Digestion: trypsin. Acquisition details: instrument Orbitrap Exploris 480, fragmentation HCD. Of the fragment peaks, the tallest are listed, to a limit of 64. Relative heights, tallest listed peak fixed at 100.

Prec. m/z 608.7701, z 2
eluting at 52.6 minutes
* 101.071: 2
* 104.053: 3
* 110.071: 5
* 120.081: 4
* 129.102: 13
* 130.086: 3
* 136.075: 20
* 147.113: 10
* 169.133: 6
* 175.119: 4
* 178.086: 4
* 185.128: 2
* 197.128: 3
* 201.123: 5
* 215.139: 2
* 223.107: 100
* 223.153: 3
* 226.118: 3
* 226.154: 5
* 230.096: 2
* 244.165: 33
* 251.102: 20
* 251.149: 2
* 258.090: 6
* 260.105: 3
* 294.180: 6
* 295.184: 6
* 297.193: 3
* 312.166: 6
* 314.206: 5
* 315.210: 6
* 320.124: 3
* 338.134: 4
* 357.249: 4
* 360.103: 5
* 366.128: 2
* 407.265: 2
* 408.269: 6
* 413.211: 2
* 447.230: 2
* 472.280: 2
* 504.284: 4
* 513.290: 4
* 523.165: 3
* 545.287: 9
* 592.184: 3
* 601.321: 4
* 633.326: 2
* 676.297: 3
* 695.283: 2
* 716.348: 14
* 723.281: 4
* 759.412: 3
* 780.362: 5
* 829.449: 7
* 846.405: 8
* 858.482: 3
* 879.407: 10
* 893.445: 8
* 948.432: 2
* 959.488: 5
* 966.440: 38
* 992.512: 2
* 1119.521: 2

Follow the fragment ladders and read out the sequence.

At charge 2+, a precursor m/z of 608.7701 gives a neutral mass of 1215.526 Da.

y ladder from the C-terminus, baseline water + proton = 19.018:
y1 147.113: +128.095 = K
y2 244.165: +97.052 = P
y3 357.249: +113.084 = L/I
y4 472.280: +115.031 = D
y5 601.321: +129.041 = E
y6 716.348: +115.027 = D
y7 879.407: +163.059 = Y
y8 966.440: +87.033 = S
Step from the last y ion to MH+: 250.09 = a gap consistent with S + Y

b ions: N-terminus first, starting mass one proton (1.007):
b2 251.102: +250.095 = a gap consistent with S + Y
b3 338.134: +87.032 = S

The steps fix <gap 250.095>SYDEDLPK, where a mass stands for residues that they leave open. L = Leu or Ile.

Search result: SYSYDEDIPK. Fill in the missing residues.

The gap of 250.095 is SY, calculated 250.095.
The peptide's calculated mass is 1215.530 Da.

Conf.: confident, 99%
Assignments: 147.113 = y1 | 244.165 = y2 | 357.249 = y3 | 472.280 = y4 | 601.321 = y5 | 716.348 = y6 | 879.407 = y7 | 966.440 = y8 | 251.102 = b2 | 338.134 = b3 | 129.102 = y1-H2O | 130.086 = y1-NH3 | 226.154 = y2-H2O | 948.432 = y8-H2O | 320.124 = b3-H2O | 223.107 = a2 | 360.103 = internal DED | 366.128 = internal SYD | 523.165 = internal YDED | 136.075 = Y immonium
Likely co-fragmented peptide: AGPVLM[+15.9949]EPIM[+15.9949]K, 2+, precursor 609.32. Ions: 226.118 = b3 | 504.284 = y4 | 633.326 = y5 | 780.362 = y6 | 893.445 = y7 | 992.512 = y8